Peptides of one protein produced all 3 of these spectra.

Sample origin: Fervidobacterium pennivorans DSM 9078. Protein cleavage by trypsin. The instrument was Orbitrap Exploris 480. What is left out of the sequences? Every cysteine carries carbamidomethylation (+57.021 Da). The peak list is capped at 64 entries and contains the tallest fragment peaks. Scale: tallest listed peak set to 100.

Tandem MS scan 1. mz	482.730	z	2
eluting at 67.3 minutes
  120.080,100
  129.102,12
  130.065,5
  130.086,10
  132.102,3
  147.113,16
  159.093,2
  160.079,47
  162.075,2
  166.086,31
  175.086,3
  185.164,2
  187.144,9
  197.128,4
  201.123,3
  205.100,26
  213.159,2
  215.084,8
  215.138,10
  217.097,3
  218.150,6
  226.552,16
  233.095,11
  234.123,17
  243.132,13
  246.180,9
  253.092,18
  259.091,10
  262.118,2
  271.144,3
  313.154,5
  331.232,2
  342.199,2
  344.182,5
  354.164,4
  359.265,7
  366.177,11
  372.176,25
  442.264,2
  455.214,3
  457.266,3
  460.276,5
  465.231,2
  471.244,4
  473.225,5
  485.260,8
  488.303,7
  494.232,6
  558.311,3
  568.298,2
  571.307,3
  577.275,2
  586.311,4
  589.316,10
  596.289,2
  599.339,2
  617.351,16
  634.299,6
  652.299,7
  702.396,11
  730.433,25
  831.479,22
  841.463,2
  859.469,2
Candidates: {"DHIQTGFF": "fairly high"}
Peak identities:
  120.080,100 [imm F]
  129.102,12 [?]
  130.065,5 [?]
  130.086,10 [?]
  132.102,3 [?]
  147.113,16 [?]
  159.093,2 [?]
  160.079,47 [?]
  162.075,2 [?]
  166.086,31 [y1]
  175.086,3 [?]
  185.164,2 [?]
  187.144,9 [?]
  197.128,4 [?]
  201.123,3 [?]
  205.100,26 [?]
  213.159,2 [?]
  215.084,8 [?]
  215.138,10 [?]
  217.097,3 [?]
  218.150,6 [?]
  226.552,16 [?]
  233.095,11 [?]
  234.123,17 [?]
  243.132,13 [?]
  246.180,9 [?]
  253.092,18 [b2]
  259.091,10 [?]
  262.118,2 [?]
  271.144,3 [?]
  313.154,5 [y2]
  331.232,2 [?]
  342.199,2 [?]
  344.182,5 [?]
  354.164,4 [?]
  359.265,7 [?]
  366.177,11 [b3]
  372.176,25 [?]
  442.264,2 [?]
  455.214,3 [?]
  457.266,3 [?]
  460.276,5 [?]
  465.231,2 [?]
  471.244,4 [?]
  473.225,5 [?]
  485.260,8 [?]
  488.303,7 [?]
  494.232,6 [b4]
  558.311,3 [?]
  568.298,2 [?]
  571.307,3 [?]
  577.275,2 [b5-H2O]
  586.311,4 [?]
  589.316,10 [?]
  596.289,2 [?]
  599.339,2 [?]
  617.351,16 [?]
  634.299,6 [b6-H2O]
  652.299,7 [b6]
  702.396,11 [?]
  730.433,25 [?]
  831.479,22 [?]
  841.463,2 [?]
  859.469,2 [?]

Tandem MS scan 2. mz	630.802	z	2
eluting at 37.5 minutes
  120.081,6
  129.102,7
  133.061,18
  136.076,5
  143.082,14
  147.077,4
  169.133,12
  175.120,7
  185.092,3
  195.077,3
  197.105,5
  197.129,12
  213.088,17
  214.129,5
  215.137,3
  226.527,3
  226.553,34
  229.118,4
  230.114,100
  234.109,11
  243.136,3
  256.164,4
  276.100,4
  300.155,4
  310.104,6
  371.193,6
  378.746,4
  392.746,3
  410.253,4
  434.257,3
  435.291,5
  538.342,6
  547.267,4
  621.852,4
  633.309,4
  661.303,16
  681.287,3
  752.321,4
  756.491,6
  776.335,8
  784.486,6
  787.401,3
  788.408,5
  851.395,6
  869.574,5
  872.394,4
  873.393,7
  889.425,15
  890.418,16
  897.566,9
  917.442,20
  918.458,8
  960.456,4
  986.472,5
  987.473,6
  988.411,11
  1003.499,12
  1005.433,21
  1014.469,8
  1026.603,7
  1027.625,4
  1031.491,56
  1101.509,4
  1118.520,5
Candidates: {"AAIDFRNENPN": "high"}
Peak identities:
  120.081,6 [imm F]
  129.102,7 [?]
  133.061,18 [y1]
  136.076,5 [?]
  143.082,14 [b2]
  147.077,4 [?]
  169.133,12 [?]
  175.120,7 [?]
  185.092,3 [?]
  195.077,3 [?]
  197.105,5 [?]
  197.129,12 [?]
  213.088,17 [y2-NH3]
  214.129,5 [?]
  215.137,3 [?]
  226.527,3 [?]
  226.553,34 [?]
  229.118,4 [int ID]
  230.114,100 [y2]
  234.109,11 [?]
  243.136,3 [?]
  256.164,4 [b3]
  276.100,4 [?]
  300.155,4 [int AID]
  310.104,6 [?]
  371.193,6 [b4]
  378.746,4 [?]
  392.746,3 [?]
  410.253,4 [?]
  434.257,3 [?]
  435.291,5 [?]
  538.342,6 [?]
  547.267,4 [?]
  621.852,4 [?]
  633.309,4 [?]
  661.303,16 [?]
  681.287,3 [?]
  752.321,4 [?]
  756.491,6 [?]
  776.335,8 [?]
  784.486,6 [?]
  787.401,3 [?]
  788.408,5 [b7]
  851.395,6 [?]
  869.574,5 [?]
  872.394,4 [y7-H2O]
  873.393,7 [y7-NH3]
  889.425,15 [?]
  890.418,16 [y7]
  897.566,9 [?]
  917.442,20 [b8]
  918.458,8 [?]
  960.456,4 [?]
  986.472,5 [?]
  987.473,6 [?]
  988.411,11 [y8-NH3]
  1003.499,12 [a9]
  1005.433,21 [y8]
  1014.469,8 [b9-NH3]
  1026.603,7 [?]
  1027.625,4 [?]
  1031.491,56 [b9]
  1101.509,4 [y9-NH3]
  1118.520,5 [y9]

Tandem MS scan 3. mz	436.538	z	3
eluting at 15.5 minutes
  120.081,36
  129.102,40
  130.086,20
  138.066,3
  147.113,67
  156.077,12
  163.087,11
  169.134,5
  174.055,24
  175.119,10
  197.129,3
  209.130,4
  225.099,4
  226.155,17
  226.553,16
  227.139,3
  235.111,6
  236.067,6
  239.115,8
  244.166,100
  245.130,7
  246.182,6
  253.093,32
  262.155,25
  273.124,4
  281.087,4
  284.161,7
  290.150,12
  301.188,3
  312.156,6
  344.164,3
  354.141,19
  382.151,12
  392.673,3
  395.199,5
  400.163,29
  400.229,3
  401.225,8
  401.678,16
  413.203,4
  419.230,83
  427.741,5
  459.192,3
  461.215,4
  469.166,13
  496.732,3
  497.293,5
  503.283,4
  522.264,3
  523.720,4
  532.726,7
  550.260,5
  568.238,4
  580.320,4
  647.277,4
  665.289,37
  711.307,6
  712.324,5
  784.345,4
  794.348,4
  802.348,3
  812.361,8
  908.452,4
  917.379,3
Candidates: {"FDHPVDTHDPK": "high"}
Peak identities:
  120.081,36 [imm F]
  129.102,40 [y1-H2O]
  130.086,20 [y1-NH3]
  138.066,3 [?]
  147.113,67 [y1]
  156.077,12 [?]
  163.087,11 [?]
  169.134,5 [?]
  174.055,24 [?]
  175.119,10 [?]
  197.129,3 [?]
  209.130,4 [?]
  225.099,4 [?]
  226.155,17 [y2-H2O]
  226.553,16 [?]
  227.139,3 [y2-NH3]
  235.111,6 [a2]
  236.067,6 [?]
  239.115,8 [?]
  244.166,100 [y2]
  245.130,7 [?]
  246.182,6 [?]
  253.093,32 [?]
  262.155,25 [?]
  273.124,4 [?]
  281.087,4 [?]
  284.161,7 [?]
  290.150,12 [y5-H2O 2+]
  301.188,3 [?]
  312.156,6 [int PVD]
  344.164,3 [?]
  354.141,19 [int DTH]
  382.151,12 [b3-H2O]
  392.673,3 [?]
  395.199,5 [?]
  400.163,29 [b3]
  400.229,3 [?]
  401.225,8 [?]
  401.678,16 [?]
  413.203,4 [int PVDT]
  419.230,83 [?]
  427.741,5 [?]
  459.192,3 [?]
  461.215,4 [?]
  469.166,13 [int DTHD]
  496.732,3 [?]
  497.293,5 [?]
  503.283,4 [?]
  522.264,3 [?]
  523.720,4 [b9-H2O 2+]
  532.726,7 [b9 2+]
  550.260,5 [int PVDTH]
  568.238,4 [?]
  580.320,4 [?]
  647.277,4 [?]
  665.289,37 [int PVDTHD]
  711.307,6 [b6]
  712.324,5 [y6]
  784.345,4 [?]
  794.348,4 [b7-H2O]
  802.348,3 [?]
  812.361,8 [b7]
  908.452,4 [y8]
  917.379,3 [?]

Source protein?
DUF1015 domain-containing protein (Ferpe_0324, H9UAC2).

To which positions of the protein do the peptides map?
FDHPVDTHDPK (53-63), DHIQTGFF (98-105), AAIDFRNENPN (219-229).

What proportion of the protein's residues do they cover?
Covered: 30 of 411 residues = 7%.